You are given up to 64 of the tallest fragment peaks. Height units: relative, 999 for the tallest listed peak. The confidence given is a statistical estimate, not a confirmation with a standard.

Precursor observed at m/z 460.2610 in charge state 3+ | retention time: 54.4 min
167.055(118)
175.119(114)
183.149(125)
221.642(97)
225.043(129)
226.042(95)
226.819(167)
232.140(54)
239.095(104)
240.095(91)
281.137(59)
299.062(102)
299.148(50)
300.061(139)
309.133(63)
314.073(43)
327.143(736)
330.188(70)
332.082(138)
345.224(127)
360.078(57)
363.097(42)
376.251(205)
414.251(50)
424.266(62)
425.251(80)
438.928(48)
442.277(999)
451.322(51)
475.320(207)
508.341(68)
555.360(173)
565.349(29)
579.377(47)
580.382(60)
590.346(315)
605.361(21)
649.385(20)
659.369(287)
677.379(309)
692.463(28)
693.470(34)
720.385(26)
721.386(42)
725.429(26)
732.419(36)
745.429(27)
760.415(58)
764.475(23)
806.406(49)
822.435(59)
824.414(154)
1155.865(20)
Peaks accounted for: 442.277: y4; 590.346: b3; 677.379: b4; 659.369: b4-18; 475.320: b2; 376.251: b1; 555.360: y5; 824.414: b5; 345.224: y3; 175.119: y1; 221.642: y4^2+; 425.251: y4-17; 424.266: y4-18; 760.415: b5-64; 232.140: y2; 806.406: b5-18; 438.928: prec-64^3+; 725.429: y7-64; 649.385: a4
Interpretation: (tmtpro)-AVDSM(ox)IPIGR
Confidence: 99%
Elemental formula: C53[13C]7H104N14[15N]2O18S
Calculated mass: 1377.7611 Da
Precursor error: +0.1 ppm
Intensity explained: 53%
Backbone bonds with an ion: 9 of 9
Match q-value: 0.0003
Precursor neutral mass: 1377.761 Da
Residues the ladder does not order: none

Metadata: Peptides were generated by digestion with trypsin. For these measurements the instrument was Orbitrap Fusion Lumos.